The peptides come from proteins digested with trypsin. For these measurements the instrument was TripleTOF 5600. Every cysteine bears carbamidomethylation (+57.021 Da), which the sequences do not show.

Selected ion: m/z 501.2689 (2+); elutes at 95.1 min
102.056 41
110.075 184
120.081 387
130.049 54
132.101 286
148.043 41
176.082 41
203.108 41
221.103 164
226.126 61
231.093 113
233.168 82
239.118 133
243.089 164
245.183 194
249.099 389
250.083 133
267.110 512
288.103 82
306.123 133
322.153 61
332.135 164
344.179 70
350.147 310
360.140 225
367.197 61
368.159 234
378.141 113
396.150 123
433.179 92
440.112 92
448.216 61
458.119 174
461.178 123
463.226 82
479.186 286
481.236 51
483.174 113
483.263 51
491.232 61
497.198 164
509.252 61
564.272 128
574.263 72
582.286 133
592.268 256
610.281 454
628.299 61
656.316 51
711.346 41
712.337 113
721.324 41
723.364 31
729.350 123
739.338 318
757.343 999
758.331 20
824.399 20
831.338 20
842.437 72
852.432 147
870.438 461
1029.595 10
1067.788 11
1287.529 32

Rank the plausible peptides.
EHTELFLL - 0.99

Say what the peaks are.
102.056 is a1, 120.081 is imm F, 132.101 is y1, 239.118 is a2, 245.183 is y2, 249.099 is b4++, 267.110 is b2, 344.179 is internal-TEL, 350.147 is b3-H2O, 368.159 is b3, 479.186 is b4-H2O, 481.236 is internal-HTEL, 497.198 is b4, 582.286 is a5, 592.268 is b5-H2O, 610.281 is b5, 729.350 is a6, 739.338 is b6-H2O, 757.343 is b6, 842.437 is a7, 852.432 is b7-H2O, 870.438 is b7